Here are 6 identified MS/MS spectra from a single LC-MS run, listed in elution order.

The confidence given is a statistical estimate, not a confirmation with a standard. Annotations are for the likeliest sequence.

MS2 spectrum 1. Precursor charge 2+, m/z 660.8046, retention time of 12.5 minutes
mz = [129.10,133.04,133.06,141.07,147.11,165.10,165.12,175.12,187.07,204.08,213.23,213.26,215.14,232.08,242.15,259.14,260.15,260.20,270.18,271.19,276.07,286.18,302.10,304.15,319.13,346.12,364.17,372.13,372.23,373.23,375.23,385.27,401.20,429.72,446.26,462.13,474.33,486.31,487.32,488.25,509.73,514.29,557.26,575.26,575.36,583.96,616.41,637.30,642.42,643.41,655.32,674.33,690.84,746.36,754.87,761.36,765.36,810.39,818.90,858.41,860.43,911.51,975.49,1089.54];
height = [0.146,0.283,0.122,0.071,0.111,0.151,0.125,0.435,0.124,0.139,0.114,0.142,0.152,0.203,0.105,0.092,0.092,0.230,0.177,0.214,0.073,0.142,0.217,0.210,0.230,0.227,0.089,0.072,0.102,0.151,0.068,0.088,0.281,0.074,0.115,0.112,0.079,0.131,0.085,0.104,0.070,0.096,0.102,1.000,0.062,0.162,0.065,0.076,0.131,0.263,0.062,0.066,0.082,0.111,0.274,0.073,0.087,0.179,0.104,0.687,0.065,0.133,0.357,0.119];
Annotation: 147.11 is y1 +K, 637.30 is y5, 765.36 is y6 +Q, 975.49 is y8 +PL, 488.25 is y8++, 1089.54 is y9 +N, 232.08 is b2 +C(+57.02)A, 346.12 is b3 +N, 129.10 is y1-H2O, 860.43 is y7-H2O, 133.04 is a1, 204.08 is a2
Likeliest peptide: C(+57.02)ANPLQQQM(+15.99)SK (98%)
Chemical formula: C52H89N17O19S2; Mass error: -1.2 ppm; Explained intensity: 19%

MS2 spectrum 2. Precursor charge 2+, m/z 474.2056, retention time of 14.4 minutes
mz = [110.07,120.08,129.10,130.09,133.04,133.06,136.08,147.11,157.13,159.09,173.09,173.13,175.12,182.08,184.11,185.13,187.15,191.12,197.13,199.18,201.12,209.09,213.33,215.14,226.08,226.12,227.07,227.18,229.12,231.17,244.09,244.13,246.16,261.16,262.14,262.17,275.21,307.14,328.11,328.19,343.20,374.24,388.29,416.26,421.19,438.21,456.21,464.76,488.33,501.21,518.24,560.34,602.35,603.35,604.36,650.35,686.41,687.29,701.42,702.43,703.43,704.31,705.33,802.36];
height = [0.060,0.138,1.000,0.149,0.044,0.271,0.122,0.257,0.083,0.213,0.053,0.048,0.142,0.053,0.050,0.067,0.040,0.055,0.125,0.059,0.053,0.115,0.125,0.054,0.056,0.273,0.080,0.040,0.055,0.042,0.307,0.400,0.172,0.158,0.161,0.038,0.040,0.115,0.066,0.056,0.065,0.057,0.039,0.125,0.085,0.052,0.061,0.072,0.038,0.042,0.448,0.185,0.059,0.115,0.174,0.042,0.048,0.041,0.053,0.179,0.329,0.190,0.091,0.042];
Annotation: 147.11 is y1 +K, 307.14 is y2 +C(+57.02), 421.19 is y3 +N, 518.24 is y4 +P, 244.09 is b2 +DQ, 129.10 is y1-H2O, 130.09 is y1-NH3, 501.21 is y4-NH3, 687.29 is y5-NH3, 226.08 is b2-H2O, 227.07 is b2-NH3, 133.04 is C(cam) immonium, 159.09 is W immonium
Likeliest peptide: DQWPNC(+57.02)K (99%)
Chemical formula: C40H58N12O13S; Mass error: -0.1 ppm; Explained intensity: 35%

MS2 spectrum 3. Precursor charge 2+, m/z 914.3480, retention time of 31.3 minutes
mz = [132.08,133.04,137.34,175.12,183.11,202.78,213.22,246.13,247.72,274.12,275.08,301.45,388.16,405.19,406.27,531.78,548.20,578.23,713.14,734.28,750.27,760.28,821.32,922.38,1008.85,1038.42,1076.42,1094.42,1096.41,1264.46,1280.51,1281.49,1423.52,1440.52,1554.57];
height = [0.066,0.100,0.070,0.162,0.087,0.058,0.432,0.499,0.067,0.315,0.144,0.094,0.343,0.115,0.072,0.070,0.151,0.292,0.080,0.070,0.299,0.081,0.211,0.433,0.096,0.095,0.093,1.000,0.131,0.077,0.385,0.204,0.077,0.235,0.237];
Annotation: 175.12 is y1 +R, 578.23 is y4 +NC(+57.02)E, 750.27 is y6 +GD, 821.32 is y7 +A, 922.38 is y8 +T, 1094.42 is y10 +GD, 1280.51 is y11 +W, 1440.52 is y12 +C(+57.02), 1554.57 is y13 +N, 274.12 is b2 +C(+57.02)L, 388.16 is b3 +N, 548.20 is b4 +C(+57.02), 734.28 is b5 +W, 1076.42 is y10-H2O, 1423.52 is y12-NH3, 133.04 is a1, 246.13 is a2, 275.08 is internal-NC(+57.02)
Likeliest peptide: C(+57.02)LNC(+57.02)WGDTAGDNC(+57.02)ER (99%)
Chemical formula: C70H106N24O28S3; Mass error: +2.4 ppm; Explained intensity: 73%

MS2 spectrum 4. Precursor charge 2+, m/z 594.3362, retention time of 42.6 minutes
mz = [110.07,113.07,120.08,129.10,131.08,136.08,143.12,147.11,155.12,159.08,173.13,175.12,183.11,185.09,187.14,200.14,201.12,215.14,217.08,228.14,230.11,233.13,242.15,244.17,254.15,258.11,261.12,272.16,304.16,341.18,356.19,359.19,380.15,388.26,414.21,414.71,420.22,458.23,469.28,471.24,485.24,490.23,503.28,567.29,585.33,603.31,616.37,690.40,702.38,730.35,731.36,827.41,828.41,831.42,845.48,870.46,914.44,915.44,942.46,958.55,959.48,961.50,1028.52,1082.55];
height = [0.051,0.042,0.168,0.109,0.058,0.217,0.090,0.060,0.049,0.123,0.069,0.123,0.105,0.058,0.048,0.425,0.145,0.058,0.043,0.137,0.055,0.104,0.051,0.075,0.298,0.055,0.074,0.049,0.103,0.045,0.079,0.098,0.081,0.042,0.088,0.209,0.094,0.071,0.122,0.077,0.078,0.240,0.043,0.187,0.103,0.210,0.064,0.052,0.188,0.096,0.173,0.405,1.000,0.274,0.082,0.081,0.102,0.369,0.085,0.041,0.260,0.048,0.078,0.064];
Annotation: 147.11 is y1 +K, 388.26 is y4 +GLA, 503.28 is y5 +D, 616.37 is y6 +L, 845.48 is y8 +TQ, 958.55 is y9 +L, 230.11 is b2 +QT, 129.10 is y1-H2O, 200.14 is y2-H2O, 201.12 is y2-NH3, 585.33 is p-H2O++
Likeliest peptide: QTLTQLDGLAK (90%)
Chemical formula: C51H90N14O18; Mass error: +1.8 ppm; Explained intensity: 14%
Apparently also in the isolation window: NLQEVLGEER, 2+, precursor 593.81. Ions: 175.12 is y1, 228.14 is b2, 304.16 is y2, 356.19 is b3, 485.24 is b4, 490.23 is y4, 603.31 is y5, 702.38 is y6, 831.42 is y7, 959.48 is y8

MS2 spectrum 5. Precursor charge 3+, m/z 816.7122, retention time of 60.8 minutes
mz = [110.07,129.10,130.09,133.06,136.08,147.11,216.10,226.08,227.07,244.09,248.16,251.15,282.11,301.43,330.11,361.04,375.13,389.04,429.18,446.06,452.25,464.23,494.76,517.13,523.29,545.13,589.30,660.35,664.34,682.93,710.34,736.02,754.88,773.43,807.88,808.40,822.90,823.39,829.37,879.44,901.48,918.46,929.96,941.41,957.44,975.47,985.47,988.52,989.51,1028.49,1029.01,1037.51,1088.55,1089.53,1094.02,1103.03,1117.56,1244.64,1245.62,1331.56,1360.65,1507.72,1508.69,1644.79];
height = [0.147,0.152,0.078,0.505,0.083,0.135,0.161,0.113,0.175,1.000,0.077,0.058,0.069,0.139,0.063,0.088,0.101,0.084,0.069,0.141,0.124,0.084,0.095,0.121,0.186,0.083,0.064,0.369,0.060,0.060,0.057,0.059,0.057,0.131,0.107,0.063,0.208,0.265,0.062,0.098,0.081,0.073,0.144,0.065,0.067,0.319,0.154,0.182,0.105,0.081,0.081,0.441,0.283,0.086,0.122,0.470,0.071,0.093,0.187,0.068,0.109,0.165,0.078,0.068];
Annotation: 147.11 is y1 +K, 248.16 is y2 +T, 452.25 is y4 +GF, 523.29 is y5 +A, 660.35 is y6 +H, 773.43 is y7 +I, 901.48 is y8 +Q, 988.52 is y9 +S, 494.76 is y9++, 1117.56 is y10 +E, 1245.62 is y12 +GA, 1360.65 is y13 +D, 1507.72 is y14 +F, 1644.79 is y15 +H, 822.90 is y15++, 879.44 is y16++ +L, 929.96 is y17++ +T, 1037.51 is y19++ +SQ, 1103.03 is y20++ +M, 244.09 is b2 +DQ, 375.13 is b3 +M, 941.41 is b8, 1331.56 is b12, 129.10 is y1-H2O, 130.09 is y1-NH3, 985.47 is y18-NH3++, 1028.49 is y19-H2O++, 1029.01 is y19-NH3++, 1094.02 is y20-H2O++, 226.08 is b2-H2O, 227.07 is b2-NH3, 216.10 is a2, 251.15 is internal-LH, 110.07 is H immonium, 823.39 is y15++ isotope
Likeliest peptide: DQMSQTLHFDGAESQIHAGFTK (99%)
Chemical formula: C105H158N30O36S; Mass error: -1.1 ppm; Explained intensity: 66%

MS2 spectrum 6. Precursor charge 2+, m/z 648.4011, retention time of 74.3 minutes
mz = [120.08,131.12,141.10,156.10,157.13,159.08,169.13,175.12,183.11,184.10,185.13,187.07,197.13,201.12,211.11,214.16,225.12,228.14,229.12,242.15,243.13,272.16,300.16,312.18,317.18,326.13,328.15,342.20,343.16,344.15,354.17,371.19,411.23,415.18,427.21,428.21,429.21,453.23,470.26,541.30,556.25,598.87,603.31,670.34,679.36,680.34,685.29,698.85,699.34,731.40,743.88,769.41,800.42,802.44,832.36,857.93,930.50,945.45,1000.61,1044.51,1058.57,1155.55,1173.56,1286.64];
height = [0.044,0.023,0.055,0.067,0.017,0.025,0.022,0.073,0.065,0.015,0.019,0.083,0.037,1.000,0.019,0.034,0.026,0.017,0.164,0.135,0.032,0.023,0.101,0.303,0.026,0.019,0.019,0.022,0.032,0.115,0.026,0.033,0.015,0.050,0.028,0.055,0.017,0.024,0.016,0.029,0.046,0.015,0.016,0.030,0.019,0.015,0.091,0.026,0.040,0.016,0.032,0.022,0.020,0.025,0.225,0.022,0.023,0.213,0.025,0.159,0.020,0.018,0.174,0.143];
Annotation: 1000.61 is y9, 598.87 is y11++ +PV, 197.13 is b2 +VP, 411.23 is b4 +VD, 169.13 is a2
Likeliest peptide: VPVDALLTNLIK (90%)
Chemical formula: C60H106N14O17; Mass error: +1.2 ppm; Explained intensity: 3%
Apparently also in the isolation window: DIDALQLEVLFEEDHR, 3+, precursor 647.99. Ions: 175.12 is y1, 229.12 is b2, 312.18 is y2, 344.15 is b3, 415.18 is b4, 427.21 is y3, 556.25 is y4, 685.29 is y5, 769.41 is b7, 832.36 is y6, 945.45 is y7, 1044.51 is y8, 1173.56 is y9, 1286.64 is y10

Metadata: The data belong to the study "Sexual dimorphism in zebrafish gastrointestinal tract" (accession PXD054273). Taxon: Danio rerio. Experimental condition: material: gastrointestinal tract. Digested with trypsin. Instrument: Q Exactive HF, HCD.